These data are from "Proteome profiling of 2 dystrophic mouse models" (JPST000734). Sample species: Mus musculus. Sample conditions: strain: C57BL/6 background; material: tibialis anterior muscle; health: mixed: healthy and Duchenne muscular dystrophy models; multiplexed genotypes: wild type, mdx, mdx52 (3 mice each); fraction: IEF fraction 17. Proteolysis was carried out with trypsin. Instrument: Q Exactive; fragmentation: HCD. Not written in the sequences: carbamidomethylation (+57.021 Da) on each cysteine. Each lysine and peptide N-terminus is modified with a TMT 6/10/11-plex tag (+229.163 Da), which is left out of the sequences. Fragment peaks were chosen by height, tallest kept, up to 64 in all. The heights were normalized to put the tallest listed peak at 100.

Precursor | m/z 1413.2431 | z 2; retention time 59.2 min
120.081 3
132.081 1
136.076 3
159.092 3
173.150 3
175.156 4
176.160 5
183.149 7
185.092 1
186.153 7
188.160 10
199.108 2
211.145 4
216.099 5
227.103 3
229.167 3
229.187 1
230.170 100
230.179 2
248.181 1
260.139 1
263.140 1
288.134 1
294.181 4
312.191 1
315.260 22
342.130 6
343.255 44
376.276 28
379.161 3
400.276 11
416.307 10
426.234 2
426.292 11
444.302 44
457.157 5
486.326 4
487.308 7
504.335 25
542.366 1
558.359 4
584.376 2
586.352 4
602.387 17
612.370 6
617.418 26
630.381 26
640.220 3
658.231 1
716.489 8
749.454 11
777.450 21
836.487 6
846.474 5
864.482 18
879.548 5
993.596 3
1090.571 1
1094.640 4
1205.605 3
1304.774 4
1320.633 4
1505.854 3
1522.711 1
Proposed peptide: LTWFSPEDDGGSPITNYVIQK
Confidence: 99%
PTMs: only the fixed ones
Molecular formula: C124[13C]8H199N27[15N]2O39
Calculated monoisotopic mass: 2824.4689 Da
Error: +1.0 ppm
Share of listed intensity explained: 89%
Bonds covered: 16 of 20
Neutral mass: 2824.472 Da
Peak identities: tag ion at 230.170, b2+ at 444.302, b1+ at 343.255, y1+ at 376.276, b3+ at 630.381, y3+ at 617.418, y2+ at 504.335, a1+ at 315.260, b4+ at 777.450, b5+ at 864.482, a3+ at 602.387, b2-H2O+ at 426.292, a4+ at 749.454, a2+ at 416.307, y4+ at 716.489, y2-NH3+ at 487.308, int(PI-CO) at 183.149, int(PED) at 342.130, b3-H2O+ at 612.370, a5+ at 836.487, y5+ at 879.548, b5-H2O+ at 846.474, int(PEDD) at 457.157, int(TN) at 216.099, y7+ at 1094.640, int(PIT-H2O) at 294.181, b9+ at 1320.633, y2-H2O+ at 486.326, int(PI) at 211.145, y9+ at 1304.774, int(TNY) at 379.161, b8+ at 1205.605, Y immonium at 136.076, int(PE) at 227.103, y6+ at 993.596, F immonium at 120.081, y12+ at 1505.854, W immonium at 159.092, int(PE-CO) at 199.108, int(PITN) at 426.234, int(TW-CO) at 260.139, int(PIT) at 312.191, b7+ at 1090.571, int(SP) at 185.092, int(TW) at 288.134, int(YV) at 263.140